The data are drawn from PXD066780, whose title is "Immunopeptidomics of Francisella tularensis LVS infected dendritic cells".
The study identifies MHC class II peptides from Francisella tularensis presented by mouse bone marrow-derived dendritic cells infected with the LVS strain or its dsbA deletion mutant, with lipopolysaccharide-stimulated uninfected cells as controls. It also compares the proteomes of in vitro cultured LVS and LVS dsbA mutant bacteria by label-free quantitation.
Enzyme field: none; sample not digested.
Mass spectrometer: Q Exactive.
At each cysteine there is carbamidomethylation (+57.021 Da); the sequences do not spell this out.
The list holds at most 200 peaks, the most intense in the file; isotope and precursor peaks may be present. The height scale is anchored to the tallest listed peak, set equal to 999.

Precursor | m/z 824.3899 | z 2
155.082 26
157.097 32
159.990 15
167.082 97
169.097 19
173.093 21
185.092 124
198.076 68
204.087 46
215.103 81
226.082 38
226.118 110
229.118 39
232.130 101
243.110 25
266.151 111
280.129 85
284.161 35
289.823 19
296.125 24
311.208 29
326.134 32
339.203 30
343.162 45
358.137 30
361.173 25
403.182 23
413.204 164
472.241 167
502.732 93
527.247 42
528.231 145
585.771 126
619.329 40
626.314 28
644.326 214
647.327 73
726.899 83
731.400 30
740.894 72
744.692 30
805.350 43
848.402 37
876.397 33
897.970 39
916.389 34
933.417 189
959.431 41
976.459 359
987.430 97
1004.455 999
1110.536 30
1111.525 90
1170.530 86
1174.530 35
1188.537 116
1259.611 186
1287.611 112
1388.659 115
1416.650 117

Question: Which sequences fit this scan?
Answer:
1. NQDFRGSAGAPSVENV [99%]

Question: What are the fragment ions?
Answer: 232.130 (y2), 361.173 (y3), 644.326 (y6), 243.110 (b2), 358.137 (b3), 876.397 (b8), 933.417 (b9), 1004.455 (b10), 502.732 (b10^2), 1188.537 (b12), 1287.611 (b13), 1416.650 (b14), 215.103 (y2-17), 343.162 (y3-18), 626.314 (y6-18), 226.082 (b2-17), 916.389 (b9-17), 987.430 (b10-17), 1170.530 (b12-18), 585.771 (b12-18^2), 848.402 (a8), 976.459 (a10), 1259.611 (a13), 1388.659 (a14), 157.097 (internal PS-28), 167.082 (internal PS-18), 169.097 (internal AP), 185.092 (internal PS), 226.118 (internal GAP), 229.118 (internal VE), 266.151 (internal PSV-18), 284.161 (internal PSV), 413.204 (internal PSVE), 527.247 (internal PSVEN)

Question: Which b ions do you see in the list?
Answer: b2, b3, b8, b9, b10, b12, b13 and b14.

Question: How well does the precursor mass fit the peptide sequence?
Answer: +0.2 ppm, based on a calculated m/z of 824.3897.

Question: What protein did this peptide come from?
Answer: Protein phosphatase 1A (Ppm1a, P49443, Mus musculus), residues 82 to 97.

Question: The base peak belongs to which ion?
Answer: The peak at m/z 1004.455 is assigned to b10, which represents the first 10 residues (NQDFRGSAGA), charge 1+.